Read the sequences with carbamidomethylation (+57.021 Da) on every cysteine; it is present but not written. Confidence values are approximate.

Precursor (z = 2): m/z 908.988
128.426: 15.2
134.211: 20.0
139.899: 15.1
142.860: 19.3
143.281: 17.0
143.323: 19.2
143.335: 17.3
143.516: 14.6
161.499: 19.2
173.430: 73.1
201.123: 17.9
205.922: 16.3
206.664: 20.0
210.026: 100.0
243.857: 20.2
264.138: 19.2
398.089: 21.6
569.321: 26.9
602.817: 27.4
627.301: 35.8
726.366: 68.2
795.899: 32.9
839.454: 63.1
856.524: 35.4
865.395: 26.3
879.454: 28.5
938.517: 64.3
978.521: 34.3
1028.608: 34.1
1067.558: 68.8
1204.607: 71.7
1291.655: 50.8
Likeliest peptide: LIEGLSHEVIVSAACGR[Label:13C(6)]
Confidence: 99%
Modified residues: a heavy SILAC label on R17; Chemical formula: C71[13C]6H131N23O25S; Theoretical neutral mass: 1815.9608 Da; Matched intensity: 51%; Bond coverage: 8 of 16; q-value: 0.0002; Protein match: Protein RCC2 (RCC2, Q9P258); Protein positions: 195-211; Residues the ladder does not order: E3-L5, S12-R17
Peak assignments: {"201.123": "LS internal", "602.817": "y11²⁺", "627.301": "y6", "726.366": "y7", "795.899": "y15²⁺", "839.454": "y8", "879.454": "b8", "938.517": "y9", "978.521": "b9", "1067.558": "y10", "1204.607": "y11", "1291.655": "y12"}

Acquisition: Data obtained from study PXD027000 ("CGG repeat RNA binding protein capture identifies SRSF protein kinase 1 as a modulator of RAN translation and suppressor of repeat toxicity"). Species: Homo sapiens. Sample conditions: strain: HEK293T; material: cells; extract: FLAG pull-down of PP7-tagged RNA. Digested with trypsin. Recorded with HCD fragmentation (instrument: Orbitrap Fusion).